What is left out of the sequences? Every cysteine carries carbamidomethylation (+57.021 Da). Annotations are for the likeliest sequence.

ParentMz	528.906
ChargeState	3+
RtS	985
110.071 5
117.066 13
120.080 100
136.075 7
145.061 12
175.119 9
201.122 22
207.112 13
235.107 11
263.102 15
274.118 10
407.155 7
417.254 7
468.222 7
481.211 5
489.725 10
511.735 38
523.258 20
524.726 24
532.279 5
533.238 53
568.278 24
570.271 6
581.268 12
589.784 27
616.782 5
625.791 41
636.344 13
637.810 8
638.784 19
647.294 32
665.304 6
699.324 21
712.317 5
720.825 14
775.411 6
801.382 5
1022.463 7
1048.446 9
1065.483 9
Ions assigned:
* 175.119 = y1+ +R
* 417.254 = y3+ +NK
* 532.279 = y4+ +D
* 489.725 = y7++ +CDK(carb)
* 1065.483 = y8+ +S
* 533.238 = y8++
* 589.784 = y9++ +I
* 647.294 = y10++ +D
* 720.825 = y11++ +F
* 145.061 = b2+ +GS
* 407.155 = b4+ +FD
* 801.382 = y6-NH3+
* 481.211 = y7-NH3++
* 1048.446 = y8-NH3+
* 524.726 = y8-NH3++
* 581.268 = y9-NH3++
* 638.784 = y10-NH3++
* 712.317 = y11-NH3++
* 274.118 = b3-H2O+
* 117.066 = a2+
* 201.122 = int. IS
* 207.112 = int. SF-CO
* 235.107 = int. SF
* 263.102 = int. FD
* 120.080 = Imm-F
Matches:
1. GSFDISCDK(carb)DNKR	70%
Neutral mass: 1583.696 Da

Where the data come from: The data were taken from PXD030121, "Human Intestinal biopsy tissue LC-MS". This one is from Homo sapiens. Biopsy ground in liquid nitrogen, TCA/acetone precipitation, urea solubilisation, reduction/alkylation, trypsin digestion; EASY-nLC 1200 nanoflow LC, Orbitrap Exploris 480, label-free. Sample details: material: colon biopsy tissue; clinical group: severe ulcerative colitis; treatment: none (no infliximab history). The enzyme used for digestion was trypsin. Fragmentation by HCD; spectra measured on Orbitrap Exploris 480.